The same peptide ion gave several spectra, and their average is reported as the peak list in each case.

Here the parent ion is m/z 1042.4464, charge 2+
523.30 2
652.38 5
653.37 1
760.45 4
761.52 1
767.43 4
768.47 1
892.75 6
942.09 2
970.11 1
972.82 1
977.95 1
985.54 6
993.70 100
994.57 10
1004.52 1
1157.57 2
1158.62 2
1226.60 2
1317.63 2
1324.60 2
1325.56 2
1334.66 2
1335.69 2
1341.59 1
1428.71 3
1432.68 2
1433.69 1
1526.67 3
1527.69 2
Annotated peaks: 523.30 [y4] | 652.38 [y5] | 653.37 [y5 M+1] | 760.45 [b7] | 761.52 [b7 M+1] | 767.43 [y6] | 768.47 [y6 M+1] | 892.75 [y15-H3PO4 2+] | 993.70 [precursor-H3PO4 2+] | 1157.57 [y9] | 1158.62 [y9 M+1] | 1226.60 [y10-H3PO4] | 1317.63 [b11] | 1324.60 [y10] | 1325.56 [y10 M+1] | 1334.66 [b12-H3PO4] | 1335.69 [b12-H3PO4 M+1] | 1341.59 [y11-H3PO4] | 1428.71 [y12-H3PO4] | 1432.68 [b12] | 1433.69 [b12 M+1] | 1526.67 [y12] | 1527.69 [y12 M+1]
Proposed peptide: SDINKSDS[+79.9663]NYIDENVYK
Assignment confidence: 0.98
Elemental formula: C85H131N22O37P
Calculated mass: 2082.8783 Da
Share of listed intensity explained: 86%
Residues whose order the peaks leave open: S1-K5, S6-D7, N9-I11, N14-K17

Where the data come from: Derived from Plasmodium falciparum. Note that fragmentation was by CID. The fragment scans are low resolution (about ±0.5 m/z).